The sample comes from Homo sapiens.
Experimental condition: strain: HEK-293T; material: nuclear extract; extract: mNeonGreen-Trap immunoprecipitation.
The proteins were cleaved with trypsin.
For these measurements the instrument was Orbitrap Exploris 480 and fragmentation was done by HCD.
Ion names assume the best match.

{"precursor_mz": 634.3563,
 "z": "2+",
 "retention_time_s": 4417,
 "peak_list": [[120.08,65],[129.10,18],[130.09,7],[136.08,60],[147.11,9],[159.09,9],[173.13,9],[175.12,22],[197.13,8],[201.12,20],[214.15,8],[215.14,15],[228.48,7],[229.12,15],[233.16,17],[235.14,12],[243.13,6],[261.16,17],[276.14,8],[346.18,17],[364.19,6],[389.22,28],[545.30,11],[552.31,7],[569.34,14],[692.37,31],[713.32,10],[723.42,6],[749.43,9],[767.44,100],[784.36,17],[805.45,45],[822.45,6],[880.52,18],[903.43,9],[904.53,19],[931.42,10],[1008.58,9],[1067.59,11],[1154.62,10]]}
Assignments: {"120.08": "immonium F", "136.08": "immonium Y", "173.13": "a2", "175.12": "y1", "201.12": "b2", "346.18": "b3-H2O", "364.19": "b3", "545.30": "y4", "692.37": "y5", "805.45": "y6", "904.53": "y7", "1067.59": "y8", "1154.62": "y9"}
Match: LSYVLFIQER
How sure: confident, 99%
Competing matches: n/a
Mass error: +0.6 ppm
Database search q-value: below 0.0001
Protein match: Glycerol-3-phosphate acyltransferase 1, mitochondrial (GPAM, Q9HCL2)
Position in protein: 109-118
Protein's organism: Homo sapiens
Precursor neutral mass: 1266.698 Da
Further peaks fit a co-eluting peptide: LFQLPTPPLSR (2+, m/z 634.87): b2 261.16, b3 389.22, y5 569.34, y7 767.44, y8 880.52, y9 1008.58